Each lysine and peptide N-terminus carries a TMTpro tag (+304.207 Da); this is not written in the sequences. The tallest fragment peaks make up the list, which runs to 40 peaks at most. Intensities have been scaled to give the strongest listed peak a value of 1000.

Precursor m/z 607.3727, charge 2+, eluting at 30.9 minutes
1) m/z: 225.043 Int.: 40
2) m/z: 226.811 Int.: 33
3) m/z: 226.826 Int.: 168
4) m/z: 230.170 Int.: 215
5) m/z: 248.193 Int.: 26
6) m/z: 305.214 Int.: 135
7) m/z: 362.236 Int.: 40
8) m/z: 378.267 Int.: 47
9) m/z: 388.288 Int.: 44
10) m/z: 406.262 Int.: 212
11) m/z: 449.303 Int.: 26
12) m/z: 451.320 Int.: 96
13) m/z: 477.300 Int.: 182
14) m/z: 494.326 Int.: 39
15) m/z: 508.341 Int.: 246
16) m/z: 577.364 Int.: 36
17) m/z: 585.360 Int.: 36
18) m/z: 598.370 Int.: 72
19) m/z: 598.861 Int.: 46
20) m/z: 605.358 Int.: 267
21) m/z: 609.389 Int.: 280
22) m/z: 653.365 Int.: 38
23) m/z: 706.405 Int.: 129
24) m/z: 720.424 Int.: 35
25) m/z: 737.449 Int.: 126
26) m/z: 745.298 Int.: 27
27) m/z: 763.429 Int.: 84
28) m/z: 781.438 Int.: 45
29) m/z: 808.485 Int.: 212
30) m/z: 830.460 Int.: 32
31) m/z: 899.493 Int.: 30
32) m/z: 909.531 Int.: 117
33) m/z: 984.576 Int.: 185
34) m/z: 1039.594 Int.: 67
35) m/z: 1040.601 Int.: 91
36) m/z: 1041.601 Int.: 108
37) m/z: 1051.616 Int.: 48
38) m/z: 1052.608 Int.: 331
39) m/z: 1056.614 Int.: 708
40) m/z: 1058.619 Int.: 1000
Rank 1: TAGAASK
P(correct): 0.90
Also possible: none
Modifications: only the fixed ones
Elemental formula: C40[13C]14H94N10[15N]4O16
Monoisotopic mass: 1212.7323 Da
Cleavages seen: 4 of 6
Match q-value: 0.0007
Measured neutral mass: 1212.731 Da
Residues the ladder does not order: G3-A4, A5-S6
Peak labels:
- intact tag, 305.214
- a1, 378.267
- b1, 406.262
- a2, 449.303
- y1, 451.320
- b2, 477.300
- a4, 577.364
- prec-H2O²⁺, 598.370
- prec-NH3²⁺, 598.861
- b4, 605.358
- y3, 609.389
- y5-NH3, 720.424
- y5, 737.449
- b6, 763.429
- y6, 808.485

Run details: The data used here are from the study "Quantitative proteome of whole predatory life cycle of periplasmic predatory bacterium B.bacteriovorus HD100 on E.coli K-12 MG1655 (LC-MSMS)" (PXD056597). Biological source: Bdellovibrio bacteriovorus HD100. Conditions of this sample: strain: HD100 and K-12 MG1655; material: cell pellet; genotype: wild type; medium: Ca/HEPES buffer. Proteolysis was carried out with trypsin. Acquired on Orbitrap Fusion Lumos.